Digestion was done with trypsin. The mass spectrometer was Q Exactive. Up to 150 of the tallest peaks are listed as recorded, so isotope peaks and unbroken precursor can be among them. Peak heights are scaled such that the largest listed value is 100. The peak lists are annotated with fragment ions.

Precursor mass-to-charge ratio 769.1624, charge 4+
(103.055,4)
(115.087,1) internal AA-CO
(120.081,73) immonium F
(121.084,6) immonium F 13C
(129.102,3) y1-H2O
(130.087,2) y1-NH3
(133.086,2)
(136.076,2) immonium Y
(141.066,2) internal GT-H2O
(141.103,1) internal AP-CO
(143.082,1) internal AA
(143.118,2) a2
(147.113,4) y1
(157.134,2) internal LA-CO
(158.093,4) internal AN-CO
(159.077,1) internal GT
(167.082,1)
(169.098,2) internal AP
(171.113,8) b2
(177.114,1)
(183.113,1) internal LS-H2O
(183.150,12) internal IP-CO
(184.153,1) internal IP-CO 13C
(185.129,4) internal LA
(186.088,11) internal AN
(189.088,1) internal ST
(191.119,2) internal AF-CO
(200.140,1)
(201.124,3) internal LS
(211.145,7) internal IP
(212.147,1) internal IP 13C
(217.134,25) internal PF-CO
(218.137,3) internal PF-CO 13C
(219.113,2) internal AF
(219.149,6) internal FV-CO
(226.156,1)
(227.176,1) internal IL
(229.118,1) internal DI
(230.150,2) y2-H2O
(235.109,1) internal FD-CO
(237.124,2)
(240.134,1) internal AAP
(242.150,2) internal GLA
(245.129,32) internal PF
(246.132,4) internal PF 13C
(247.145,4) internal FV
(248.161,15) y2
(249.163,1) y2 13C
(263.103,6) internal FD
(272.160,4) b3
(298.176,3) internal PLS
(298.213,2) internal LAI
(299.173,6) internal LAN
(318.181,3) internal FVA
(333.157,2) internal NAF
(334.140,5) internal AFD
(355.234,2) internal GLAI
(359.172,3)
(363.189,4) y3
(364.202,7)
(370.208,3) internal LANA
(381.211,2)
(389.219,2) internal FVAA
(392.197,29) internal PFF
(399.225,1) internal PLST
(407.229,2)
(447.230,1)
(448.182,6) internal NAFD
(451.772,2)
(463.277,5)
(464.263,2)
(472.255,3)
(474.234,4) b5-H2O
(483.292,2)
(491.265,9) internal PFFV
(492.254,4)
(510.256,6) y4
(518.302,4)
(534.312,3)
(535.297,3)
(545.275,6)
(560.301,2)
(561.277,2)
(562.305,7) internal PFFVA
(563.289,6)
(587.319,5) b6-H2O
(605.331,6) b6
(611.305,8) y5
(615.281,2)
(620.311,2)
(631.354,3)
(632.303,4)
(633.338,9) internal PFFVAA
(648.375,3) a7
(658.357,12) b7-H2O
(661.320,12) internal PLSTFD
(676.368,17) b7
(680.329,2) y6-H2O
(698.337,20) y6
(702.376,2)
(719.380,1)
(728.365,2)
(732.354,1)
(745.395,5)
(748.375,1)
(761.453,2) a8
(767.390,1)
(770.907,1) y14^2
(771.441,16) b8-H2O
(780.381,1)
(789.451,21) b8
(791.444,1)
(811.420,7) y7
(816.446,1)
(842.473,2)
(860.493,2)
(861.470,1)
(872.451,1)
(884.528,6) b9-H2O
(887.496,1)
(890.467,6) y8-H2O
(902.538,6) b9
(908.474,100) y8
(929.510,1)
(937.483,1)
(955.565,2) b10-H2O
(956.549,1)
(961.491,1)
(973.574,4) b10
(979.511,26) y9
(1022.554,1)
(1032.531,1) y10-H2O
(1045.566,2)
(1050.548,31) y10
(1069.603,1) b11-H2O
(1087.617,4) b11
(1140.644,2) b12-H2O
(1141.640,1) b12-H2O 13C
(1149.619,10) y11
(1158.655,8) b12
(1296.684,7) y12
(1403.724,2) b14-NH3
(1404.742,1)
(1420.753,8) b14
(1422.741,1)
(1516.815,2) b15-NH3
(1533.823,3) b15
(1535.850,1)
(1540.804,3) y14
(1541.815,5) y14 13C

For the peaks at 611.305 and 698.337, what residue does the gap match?
Gap: 87.032 | Match: serine (S) | Residue mass: 87.032

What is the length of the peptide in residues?
The peptide has 29 residues.

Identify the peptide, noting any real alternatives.
1. IGTYGLAILANAFDIPFFVAAPLSTFDTK (almost certain, 99%)

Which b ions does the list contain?
b2, b3, b6, b7, b8, b9, b10, b11, b12, b14 and b15.

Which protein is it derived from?
Methylthioribose-1-phosphate isomerase (mtnA, O31662), residues 252 to 280.

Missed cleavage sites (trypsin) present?
No missed cleavages.

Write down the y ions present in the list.
y1, y2, y3, y4, y5, y6, y7, y8, y9, y10, y11, y12 and y14.